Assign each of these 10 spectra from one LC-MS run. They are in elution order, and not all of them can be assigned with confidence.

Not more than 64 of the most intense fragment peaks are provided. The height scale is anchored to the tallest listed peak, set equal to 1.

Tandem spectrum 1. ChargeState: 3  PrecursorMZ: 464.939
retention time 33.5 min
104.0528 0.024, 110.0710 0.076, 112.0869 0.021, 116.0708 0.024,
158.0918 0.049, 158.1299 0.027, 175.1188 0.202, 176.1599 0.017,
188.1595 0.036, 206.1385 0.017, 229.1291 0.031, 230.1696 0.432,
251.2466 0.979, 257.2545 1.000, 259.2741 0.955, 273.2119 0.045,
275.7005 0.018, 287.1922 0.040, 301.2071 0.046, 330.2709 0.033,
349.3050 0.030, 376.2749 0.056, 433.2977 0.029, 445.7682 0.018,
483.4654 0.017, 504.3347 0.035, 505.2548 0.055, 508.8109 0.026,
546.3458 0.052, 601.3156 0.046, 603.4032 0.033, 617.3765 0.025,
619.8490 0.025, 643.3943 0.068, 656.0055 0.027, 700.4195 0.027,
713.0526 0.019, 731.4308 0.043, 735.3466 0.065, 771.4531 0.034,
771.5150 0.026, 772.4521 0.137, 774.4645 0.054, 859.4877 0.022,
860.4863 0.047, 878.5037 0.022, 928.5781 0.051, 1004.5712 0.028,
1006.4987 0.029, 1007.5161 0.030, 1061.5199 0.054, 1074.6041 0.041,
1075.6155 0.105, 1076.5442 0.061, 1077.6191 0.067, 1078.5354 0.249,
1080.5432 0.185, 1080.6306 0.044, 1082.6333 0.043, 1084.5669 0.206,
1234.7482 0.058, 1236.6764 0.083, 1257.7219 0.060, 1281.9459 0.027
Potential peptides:
* (tmt)-AK(tmt)TEQMAR: likely, 80%
Matched peaks: 104.0528 [imm. M], 112.0869 [imm. R-NH3], 158.0918 [y1-NH3], 175.1188 [y1], 229.1291 [y2-NH3], 230.1696 [intact tag], 273.2119 [a1], 301.2071 [b1], 505.2548 [y4], 508.8109 [b5++], 735.3466 [y6]

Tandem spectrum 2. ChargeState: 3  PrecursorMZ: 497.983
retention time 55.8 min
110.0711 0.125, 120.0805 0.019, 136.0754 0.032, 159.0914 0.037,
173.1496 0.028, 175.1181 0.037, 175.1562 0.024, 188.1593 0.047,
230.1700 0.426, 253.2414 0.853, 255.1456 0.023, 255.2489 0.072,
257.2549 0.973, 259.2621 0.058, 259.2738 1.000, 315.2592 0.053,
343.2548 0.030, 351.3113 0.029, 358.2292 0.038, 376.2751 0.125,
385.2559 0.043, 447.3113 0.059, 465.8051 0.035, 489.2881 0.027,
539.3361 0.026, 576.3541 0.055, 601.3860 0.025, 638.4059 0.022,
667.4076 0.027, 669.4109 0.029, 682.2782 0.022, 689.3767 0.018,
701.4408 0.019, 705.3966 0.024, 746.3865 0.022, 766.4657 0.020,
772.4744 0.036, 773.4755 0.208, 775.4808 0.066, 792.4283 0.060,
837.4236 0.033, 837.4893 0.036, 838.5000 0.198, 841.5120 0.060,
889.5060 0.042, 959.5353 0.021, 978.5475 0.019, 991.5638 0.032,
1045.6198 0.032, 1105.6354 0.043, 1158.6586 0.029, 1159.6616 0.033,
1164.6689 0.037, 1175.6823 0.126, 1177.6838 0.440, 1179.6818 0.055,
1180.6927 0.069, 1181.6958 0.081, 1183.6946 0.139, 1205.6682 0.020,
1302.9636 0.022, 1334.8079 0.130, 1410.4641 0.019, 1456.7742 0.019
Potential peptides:
* (tmt)-IK(tmt)SEEAK(tmt): very likely, 90%
Order taken from the database: none
Matched peaks: 230.1700 [intact tag], 315.2592 [a1], 343.2548 [b1], 376.2751 [y1], 447.3113 [y2], 576.3541 [y3], 705.3966 [y4], 792.4283 [y5], 1045.6198 [b5]

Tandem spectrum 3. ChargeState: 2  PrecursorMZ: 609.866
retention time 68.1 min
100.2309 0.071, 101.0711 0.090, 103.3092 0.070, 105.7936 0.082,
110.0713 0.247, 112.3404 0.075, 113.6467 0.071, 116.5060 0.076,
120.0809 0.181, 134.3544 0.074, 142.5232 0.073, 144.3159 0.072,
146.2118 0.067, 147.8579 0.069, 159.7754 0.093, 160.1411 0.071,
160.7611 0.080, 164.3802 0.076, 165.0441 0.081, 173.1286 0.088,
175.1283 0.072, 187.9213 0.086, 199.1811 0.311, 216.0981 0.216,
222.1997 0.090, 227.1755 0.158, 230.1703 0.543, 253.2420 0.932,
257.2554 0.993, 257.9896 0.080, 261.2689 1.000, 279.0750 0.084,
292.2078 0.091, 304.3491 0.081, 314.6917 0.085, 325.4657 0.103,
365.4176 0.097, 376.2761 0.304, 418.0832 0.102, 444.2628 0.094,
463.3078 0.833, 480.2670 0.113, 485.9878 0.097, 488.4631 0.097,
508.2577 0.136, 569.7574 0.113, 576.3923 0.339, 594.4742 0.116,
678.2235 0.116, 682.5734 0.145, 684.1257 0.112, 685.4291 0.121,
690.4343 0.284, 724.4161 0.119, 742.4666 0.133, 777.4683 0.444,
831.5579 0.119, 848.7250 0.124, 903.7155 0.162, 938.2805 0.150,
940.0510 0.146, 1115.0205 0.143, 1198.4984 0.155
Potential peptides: none found

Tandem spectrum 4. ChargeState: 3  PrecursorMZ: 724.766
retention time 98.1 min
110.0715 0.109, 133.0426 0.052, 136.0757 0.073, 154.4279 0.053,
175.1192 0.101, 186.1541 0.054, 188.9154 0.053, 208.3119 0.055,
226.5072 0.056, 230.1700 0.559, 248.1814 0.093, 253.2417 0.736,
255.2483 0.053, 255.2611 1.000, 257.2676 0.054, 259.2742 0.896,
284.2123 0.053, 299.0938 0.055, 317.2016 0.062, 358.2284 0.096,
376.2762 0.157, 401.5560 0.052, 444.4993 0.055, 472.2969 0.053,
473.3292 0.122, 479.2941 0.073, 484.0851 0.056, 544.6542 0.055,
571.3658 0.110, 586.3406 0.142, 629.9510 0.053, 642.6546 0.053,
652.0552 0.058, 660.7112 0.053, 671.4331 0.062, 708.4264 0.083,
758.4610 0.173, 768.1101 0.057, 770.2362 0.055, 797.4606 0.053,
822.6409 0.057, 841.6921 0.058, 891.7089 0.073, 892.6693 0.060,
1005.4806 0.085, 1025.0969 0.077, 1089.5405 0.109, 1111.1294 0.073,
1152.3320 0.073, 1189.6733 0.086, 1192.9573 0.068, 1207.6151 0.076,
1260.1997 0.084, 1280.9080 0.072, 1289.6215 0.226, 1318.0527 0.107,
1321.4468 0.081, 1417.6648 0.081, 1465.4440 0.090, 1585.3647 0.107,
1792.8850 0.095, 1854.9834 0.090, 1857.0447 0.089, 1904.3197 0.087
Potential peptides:
* (tmt)-QIDAISK(tmt)EAPSTPK(tmt): likely, 80%
Matched peaks: 230.1700 [intact tag], 358.2284 [b1], 376.2762 [y1], 473.3292 [y2], 586.3406 [b3], 758.4610 [y5]

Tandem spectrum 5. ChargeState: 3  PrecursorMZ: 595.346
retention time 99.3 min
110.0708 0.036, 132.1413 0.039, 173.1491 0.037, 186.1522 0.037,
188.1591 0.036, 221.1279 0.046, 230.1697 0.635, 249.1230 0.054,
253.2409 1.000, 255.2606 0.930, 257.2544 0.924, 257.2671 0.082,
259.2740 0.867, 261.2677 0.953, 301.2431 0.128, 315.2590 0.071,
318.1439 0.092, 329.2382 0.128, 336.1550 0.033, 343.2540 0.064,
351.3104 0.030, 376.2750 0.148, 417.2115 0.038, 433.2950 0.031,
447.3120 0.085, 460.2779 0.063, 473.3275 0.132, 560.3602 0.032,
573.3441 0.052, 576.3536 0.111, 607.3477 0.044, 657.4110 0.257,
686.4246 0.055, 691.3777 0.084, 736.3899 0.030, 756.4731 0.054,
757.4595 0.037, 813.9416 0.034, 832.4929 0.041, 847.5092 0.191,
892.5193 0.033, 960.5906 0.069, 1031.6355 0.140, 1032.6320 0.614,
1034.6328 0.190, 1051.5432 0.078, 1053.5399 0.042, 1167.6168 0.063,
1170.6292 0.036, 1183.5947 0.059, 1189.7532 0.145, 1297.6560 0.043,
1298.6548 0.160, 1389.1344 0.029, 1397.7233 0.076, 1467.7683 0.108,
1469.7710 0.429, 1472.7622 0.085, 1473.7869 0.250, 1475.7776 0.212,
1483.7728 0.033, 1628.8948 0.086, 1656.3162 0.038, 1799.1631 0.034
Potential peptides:
* (tmt)-VMFEK(tmt)DEAK(tmt): very likely, 90%
Order taken from the database: none
Matched peaks: 230.1697 [intact tag], 301.2431 [a1], 329.2382 [b1], 376.2750 [y1], 447.3120 [y2], 460.2779 [b2], 576.3536 [y3], 607.3477 [b3], 691.3777 [y4], 736.3899 [b4], 892.5193 [prec++]

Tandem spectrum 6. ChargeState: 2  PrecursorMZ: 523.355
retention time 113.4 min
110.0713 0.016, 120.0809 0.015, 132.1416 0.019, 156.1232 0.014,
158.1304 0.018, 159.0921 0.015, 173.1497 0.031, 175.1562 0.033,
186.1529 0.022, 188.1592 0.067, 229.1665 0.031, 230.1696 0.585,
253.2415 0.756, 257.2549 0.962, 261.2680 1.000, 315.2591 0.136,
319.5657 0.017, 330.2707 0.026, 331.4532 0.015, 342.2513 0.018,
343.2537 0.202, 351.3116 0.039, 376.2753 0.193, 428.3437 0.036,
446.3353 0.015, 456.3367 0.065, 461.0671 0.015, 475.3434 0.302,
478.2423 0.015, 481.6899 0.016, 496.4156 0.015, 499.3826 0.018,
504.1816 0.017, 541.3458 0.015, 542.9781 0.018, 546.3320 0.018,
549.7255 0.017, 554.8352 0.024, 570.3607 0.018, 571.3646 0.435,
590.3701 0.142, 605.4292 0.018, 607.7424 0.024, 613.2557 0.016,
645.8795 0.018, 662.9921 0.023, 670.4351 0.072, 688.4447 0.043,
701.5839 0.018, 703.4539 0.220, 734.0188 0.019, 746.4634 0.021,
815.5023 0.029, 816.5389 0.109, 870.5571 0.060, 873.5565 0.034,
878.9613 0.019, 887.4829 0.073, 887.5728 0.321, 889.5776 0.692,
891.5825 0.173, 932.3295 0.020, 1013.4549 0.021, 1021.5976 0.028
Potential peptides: no reliable match

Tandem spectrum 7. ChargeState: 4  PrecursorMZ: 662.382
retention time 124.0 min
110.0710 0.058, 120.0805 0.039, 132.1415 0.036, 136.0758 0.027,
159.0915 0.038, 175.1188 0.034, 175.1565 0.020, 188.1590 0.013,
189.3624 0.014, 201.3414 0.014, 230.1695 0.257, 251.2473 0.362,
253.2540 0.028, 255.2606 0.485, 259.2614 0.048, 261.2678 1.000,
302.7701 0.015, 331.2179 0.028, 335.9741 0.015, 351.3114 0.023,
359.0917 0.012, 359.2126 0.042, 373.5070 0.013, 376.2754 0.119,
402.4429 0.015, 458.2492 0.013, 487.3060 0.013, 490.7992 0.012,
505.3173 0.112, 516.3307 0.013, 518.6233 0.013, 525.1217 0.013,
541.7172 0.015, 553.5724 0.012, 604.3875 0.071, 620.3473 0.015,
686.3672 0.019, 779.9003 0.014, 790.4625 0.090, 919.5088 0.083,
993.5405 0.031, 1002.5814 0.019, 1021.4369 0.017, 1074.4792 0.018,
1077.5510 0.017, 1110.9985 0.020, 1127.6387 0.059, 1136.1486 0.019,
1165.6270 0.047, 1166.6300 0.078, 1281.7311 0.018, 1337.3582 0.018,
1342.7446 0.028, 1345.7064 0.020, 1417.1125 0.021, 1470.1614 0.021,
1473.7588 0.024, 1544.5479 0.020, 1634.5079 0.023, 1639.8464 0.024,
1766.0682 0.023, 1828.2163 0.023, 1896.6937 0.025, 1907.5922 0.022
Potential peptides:
* (tmt)-EK(tmt)GPQEGWK(tmt)EWVEK(tmt): near certain, 98%
Protein's organism: Mytilus galloprovincialis
Order taken from the database: K2-E6, G7-K9
Matched peaks: 159.0915 [imm. W], 230.1695 [intact tag], 331.2179 [a1], 359.2126 [b1], 376.2754 [y1], 487.3060 [y2-H2O], 490.7992 [b5-H2O++], 505.3173 [y2], 604.3875 [y3], 790.4625 [y4], 919.5088 [y5], 1127.6387 [b6], 1136.1486 [y13-NH3++]

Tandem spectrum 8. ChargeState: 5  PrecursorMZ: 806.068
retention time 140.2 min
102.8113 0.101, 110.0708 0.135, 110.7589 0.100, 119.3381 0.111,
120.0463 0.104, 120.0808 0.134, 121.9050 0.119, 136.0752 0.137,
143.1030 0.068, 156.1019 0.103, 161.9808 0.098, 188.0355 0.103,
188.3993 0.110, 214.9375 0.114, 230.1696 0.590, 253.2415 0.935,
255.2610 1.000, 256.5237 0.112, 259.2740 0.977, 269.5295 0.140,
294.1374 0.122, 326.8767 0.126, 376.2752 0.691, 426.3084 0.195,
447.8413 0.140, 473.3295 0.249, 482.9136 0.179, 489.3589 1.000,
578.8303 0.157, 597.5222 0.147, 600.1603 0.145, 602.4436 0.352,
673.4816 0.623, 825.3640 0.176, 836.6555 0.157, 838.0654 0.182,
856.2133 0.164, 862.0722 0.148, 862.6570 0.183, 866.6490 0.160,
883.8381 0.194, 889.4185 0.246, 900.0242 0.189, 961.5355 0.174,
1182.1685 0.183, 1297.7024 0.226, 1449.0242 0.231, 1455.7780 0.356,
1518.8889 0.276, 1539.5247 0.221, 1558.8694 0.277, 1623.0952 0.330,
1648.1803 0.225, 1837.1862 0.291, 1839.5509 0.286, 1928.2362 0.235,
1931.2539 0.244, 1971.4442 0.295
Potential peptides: no peptide assigned

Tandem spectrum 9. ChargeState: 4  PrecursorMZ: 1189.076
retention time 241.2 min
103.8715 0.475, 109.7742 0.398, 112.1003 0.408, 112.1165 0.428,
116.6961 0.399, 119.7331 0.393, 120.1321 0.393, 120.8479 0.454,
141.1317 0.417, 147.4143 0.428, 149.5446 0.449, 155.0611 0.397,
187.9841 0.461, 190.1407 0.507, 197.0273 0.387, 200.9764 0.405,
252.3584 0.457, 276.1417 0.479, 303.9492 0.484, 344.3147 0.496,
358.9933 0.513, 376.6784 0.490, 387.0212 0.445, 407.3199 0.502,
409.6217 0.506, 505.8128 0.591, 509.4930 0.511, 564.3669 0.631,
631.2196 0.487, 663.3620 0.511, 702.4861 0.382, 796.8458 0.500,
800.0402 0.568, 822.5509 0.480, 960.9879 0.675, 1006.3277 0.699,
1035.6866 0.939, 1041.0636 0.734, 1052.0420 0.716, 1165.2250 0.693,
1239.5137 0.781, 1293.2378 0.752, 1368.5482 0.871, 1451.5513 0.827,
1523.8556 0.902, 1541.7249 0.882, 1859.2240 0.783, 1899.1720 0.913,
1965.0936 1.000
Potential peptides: none found

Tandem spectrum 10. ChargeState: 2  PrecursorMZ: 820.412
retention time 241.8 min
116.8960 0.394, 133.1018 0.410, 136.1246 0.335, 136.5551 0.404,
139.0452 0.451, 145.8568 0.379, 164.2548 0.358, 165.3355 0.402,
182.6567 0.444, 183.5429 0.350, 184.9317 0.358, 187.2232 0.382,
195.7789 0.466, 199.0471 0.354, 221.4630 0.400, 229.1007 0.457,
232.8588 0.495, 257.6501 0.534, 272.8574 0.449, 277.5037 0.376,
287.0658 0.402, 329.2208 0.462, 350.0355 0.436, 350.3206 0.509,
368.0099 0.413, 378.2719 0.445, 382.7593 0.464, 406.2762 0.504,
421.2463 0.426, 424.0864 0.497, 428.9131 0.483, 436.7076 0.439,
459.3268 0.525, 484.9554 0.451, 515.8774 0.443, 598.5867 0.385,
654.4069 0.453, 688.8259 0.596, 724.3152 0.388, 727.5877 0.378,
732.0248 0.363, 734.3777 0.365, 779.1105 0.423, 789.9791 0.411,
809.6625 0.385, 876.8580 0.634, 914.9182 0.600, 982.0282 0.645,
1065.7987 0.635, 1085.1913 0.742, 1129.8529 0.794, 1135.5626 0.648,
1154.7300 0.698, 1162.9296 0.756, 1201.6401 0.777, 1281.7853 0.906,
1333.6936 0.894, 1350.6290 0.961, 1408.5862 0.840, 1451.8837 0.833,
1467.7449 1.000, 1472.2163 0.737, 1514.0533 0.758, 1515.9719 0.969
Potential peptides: no reliable match

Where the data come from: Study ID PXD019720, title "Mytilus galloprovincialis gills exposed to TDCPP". In terms of species, the sample is from Mytilus galloprovincialis. Sample conditions: run type: fraction series; material: gills; mixed conditions: control, solvent control (acetone) and TDCPP 10 µg/L at 7 and 28 days; extract: high pH reversed-phase peptide fraction; fraction: fraction 5. The peptides come from proteins digested with trypsin. Acquisition was done on LTQ Orbitrap Elite.